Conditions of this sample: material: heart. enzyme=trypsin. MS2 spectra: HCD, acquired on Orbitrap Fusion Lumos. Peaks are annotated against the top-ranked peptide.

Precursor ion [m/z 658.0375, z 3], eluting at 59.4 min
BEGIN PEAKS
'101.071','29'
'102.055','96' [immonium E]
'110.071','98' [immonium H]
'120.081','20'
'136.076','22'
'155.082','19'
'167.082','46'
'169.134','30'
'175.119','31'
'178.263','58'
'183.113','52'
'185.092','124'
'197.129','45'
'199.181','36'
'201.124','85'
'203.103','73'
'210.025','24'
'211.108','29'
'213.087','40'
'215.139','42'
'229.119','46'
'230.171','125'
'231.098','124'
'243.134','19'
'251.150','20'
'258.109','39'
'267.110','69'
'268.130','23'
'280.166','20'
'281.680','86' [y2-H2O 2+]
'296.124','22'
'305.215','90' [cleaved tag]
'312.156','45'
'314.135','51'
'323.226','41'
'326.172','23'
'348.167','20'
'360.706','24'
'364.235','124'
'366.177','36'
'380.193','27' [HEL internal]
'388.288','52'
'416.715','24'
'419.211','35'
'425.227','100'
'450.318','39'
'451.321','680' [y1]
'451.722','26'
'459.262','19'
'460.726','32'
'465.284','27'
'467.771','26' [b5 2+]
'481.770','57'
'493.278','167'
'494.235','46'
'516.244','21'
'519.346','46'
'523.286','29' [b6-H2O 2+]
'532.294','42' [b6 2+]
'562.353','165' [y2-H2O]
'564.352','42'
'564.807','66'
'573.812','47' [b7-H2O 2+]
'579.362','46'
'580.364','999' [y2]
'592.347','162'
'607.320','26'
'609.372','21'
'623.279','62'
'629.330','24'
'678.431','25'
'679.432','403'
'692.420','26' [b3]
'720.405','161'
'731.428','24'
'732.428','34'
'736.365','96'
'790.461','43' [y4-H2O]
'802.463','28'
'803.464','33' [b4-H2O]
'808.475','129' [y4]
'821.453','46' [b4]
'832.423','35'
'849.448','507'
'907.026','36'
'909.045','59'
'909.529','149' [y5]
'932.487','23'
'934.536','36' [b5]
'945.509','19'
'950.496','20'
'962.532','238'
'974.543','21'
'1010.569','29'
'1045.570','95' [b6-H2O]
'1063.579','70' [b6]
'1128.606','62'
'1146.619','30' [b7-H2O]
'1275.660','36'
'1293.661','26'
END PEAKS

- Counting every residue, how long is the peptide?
  It has 11 residues.

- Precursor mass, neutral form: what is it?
  1971.091 Da, obtained as 3 × (m/z − 1.00728).

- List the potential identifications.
  [+304.2071]-LHHELETVEEK[+304.2071] (confidence 85%); else [+304.2071]-LHHELETEVEK[+304.2071] (confidence 10%)
The peaks leave doubt about the order of one residue pair.

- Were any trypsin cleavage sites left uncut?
  No missed cleavages.

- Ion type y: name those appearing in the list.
  y1, y2, y4 and y5.